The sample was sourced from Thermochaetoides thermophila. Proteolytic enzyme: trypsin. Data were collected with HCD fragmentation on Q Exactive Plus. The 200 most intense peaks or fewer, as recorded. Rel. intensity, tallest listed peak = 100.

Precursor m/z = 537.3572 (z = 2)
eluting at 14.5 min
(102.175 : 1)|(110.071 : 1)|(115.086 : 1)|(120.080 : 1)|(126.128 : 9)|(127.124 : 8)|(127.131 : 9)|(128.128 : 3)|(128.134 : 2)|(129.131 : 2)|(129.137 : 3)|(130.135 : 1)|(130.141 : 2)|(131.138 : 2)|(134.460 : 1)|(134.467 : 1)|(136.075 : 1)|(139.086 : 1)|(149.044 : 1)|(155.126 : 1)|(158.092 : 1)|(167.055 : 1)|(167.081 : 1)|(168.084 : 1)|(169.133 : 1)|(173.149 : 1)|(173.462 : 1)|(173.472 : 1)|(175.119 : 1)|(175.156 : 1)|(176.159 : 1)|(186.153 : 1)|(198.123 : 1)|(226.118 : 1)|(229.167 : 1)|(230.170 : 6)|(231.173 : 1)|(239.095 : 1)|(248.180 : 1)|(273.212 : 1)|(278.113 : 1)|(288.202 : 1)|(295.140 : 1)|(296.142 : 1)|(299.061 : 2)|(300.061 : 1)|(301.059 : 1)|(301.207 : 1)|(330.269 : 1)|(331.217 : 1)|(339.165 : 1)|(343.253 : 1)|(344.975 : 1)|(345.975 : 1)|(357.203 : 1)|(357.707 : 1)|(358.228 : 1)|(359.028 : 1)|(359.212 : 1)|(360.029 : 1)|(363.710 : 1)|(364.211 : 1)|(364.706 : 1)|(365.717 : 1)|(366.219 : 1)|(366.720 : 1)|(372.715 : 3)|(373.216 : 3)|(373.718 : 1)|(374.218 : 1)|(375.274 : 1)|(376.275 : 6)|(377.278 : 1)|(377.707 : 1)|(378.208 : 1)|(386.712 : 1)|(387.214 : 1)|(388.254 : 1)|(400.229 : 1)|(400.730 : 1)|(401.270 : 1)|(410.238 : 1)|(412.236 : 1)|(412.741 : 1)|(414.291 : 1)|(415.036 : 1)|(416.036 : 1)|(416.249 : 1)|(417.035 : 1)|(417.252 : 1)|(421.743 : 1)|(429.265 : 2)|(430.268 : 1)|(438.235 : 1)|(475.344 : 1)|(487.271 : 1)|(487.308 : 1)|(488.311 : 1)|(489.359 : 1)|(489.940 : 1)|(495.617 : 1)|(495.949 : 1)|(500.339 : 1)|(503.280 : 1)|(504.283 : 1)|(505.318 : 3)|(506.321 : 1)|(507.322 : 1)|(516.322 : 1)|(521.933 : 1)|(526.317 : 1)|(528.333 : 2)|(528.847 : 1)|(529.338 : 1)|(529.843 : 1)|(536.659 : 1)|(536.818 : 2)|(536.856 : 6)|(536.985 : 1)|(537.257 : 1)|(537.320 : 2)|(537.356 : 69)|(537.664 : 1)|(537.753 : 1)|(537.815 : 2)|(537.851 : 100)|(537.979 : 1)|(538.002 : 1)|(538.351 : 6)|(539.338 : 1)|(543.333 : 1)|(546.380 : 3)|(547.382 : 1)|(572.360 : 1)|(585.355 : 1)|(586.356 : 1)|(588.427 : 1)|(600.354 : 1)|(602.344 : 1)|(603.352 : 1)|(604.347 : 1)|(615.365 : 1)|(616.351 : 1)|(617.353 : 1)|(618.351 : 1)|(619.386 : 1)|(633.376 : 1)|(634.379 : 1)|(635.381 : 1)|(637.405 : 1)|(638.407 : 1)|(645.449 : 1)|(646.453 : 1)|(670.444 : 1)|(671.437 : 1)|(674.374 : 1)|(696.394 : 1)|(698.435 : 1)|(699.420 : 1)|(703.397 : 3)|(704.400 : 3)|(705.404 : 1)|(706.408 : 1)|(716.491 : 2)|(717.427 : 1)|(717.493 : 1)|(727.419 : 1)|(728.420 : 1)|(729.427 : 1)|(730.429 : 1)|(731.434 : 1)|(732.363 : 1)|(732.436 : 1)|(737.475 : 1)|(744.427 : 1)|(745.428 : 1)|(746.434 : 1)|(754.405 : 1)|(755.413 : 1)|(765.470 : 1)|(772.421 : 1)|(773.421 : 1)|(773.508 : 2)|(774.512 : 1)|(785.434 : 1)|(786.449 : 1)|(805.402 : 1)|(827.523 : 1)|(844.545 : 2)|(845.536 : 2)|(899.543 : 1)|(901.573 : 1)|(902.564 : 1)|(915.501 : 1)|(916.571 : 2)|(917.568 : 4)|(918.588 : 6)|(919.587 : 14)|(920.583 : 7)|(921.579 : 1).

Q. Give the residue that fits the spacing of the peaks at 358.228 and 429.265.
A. A gap of 71.037 fits alanine (A), residue mass 71.037.

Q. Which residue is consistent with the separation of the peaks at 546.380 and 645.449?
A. The observed gap, 99.069, agrees with the residue mass of valine (V), 99.068.

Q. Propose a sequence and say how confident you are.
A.
#1 [TMT6plex]-AGAVGIK[TMT6plex] - almost certain

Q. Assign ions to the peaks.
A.
y(1) 376.28
y(2) 489.36
y(3) 546.38
y(4) 645.45
y(5) 716.49
y(6) 773.51
b(1) 301.21
b(2) 358.23
b(3) 429.27
b(4) 528.33
b(5) 585.36
b(6) 698.44
a(1) 273.21
a(3) 401.27
a(4) 500.34
a(6) 670.44
parent-NH3 2+ 528.85
parent 2+ 537.36
tag ion 230.17
tag reporter 126.13
tag reporter 127.12
tag reporter 127.13
tag reporter 128.13
tag reporter 128.13
tag reporter 129.13
tag reporter 129.14
tag reporter 130.14
tag reporter 130.14
tag reporter 131.14
tag ion isotope 231.17
y(1) isotope 377.28
b(3) isotope 430.27
b(4) isotope 529.34
y(3) isotope 547.38
b(5) isotope 586.36
y(4) isotope 646.45
y(5) isotope 717.49
y(6) isotope 774.51

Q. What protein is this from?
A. DUF2264 domain-containing protein (CTHT_0028140, G0S7H3, Chaetomium thermophilum), residues 586 to 592.

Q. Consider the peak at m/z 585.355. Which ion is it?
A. The m/z 585.355 peak is b(5), meaning the first 5 residues (AGAVG), charge 1+.